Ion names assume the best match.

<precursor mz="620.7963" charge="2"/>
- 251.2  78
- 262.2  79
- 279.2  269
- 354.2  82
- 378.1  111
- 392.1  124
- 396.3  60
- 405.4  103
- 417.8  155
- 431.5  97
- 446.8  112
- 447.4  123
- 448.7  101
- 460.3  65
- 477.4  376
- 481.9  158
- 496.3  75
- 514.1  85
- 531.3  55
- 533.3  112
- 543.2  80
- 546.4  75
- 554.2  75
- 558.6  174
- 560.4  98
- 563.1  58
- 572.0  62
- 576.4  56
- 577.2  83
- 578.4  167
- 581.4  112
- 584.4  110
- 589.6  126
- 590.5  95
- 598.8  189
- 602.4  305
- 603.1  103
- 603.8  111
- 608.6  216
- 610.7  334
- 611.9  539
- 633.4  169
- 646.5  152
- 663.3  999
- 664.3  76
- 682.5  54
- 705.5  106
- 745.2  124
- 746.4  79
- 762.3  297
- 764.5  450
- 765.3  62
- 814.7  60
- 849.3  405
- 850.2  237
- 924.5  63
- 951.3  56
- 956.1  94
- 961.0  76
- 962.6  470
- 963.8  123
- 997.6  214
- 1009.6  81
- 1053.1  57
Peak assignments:
mz,ion
663.3,y5
611.9,precursor-H2O^2
962.6,y8
764.5,b6
849.3,y7
477.4,y4
762.3,y6
279.2,b2
850.2,y7 iso1
578.4,b5
481.9,y8^2
392.1,b3
560.4,b5-H2O
262.2,b2-NH3
251.2,a2
664.3,y5 iso1
460.3,y4-NH3
765.3,b6 iso1
Proposed peptide: YDISVWDTNK
Confidence in the match: 99%
Modifications: none; Error: +0.7 ppm; Matched intensity: 49%; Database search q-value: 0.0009; Protein match: beta-glucosidase (M408DRAFT_18815, A0A0C3BQT7); Position in protein: 714-723; Organism: Serendipita vermifera

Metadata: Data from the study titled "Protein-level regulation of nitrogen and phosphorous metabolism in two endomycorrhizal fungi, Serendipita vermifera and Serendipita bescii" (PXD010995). Biological source: Serendipita vermifera MAFF 305830. Experimental condition: method: 2D LC-MS/MS, LTQ Orbitrap. Enzyme: trypsin. Fragment tolerance: 0.5 m/z.